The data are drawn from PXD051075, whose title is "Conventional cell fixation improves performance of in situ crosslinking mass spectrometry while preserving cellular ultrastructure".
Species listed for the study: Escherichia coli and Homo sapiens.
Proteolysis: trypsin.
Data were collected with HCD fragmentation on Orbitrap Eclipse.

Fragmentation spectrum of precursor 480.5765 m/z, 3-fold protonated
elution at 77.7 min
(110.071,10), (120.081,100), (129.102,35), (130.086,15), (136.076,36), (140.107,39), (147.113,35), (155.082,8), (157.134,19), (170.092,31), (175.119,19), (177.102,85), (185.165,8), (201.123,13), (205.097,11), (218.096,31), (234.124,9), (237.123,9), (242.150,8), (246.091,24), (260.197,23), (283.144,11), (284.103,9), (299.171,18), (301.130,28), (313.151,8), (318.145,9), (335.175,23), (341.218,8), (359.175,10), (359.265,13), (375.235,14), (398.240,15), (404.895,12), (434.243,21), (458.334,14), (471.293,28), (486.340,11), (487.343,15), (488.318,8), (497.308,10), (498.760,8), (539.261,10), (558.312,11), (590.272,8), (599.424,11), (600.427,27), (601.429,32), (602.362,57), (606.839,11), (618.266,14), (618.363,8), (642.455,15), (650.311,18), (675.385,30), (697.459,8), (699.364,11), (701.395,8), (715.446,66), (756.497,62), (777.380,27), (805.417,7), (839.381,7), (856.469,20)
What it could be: {"YHPGYFGK(prop)VGMK": "90%"}
Formula: C69H98N16O16S
Matched intensity: 30%
Source protein: Large ribosomal subunit protein uL15 (RPL27A, P46776)
Position in protein: 48-59
Species: Homo sapiens
Order not shown by the fragments: Y1-H2, P3-Y5, G10-M11
Fragment assignments: 110.071 is immonium H, 120.081 is immonium F, 129.102 is y1-H2O, 130.086 is y1-NH3, 136.076 is immonium Y, 147.113 is y1, 301.130 is b2, 318.145 is y3-NH3, 335.175 is y3, 341.218 is internal GK(prop)V, 398.240 is internal GK(prop)VG, 434.243 is y4, 590.272 is a5, 618.266 is b5, 618.363 is y5, 675.385 is y6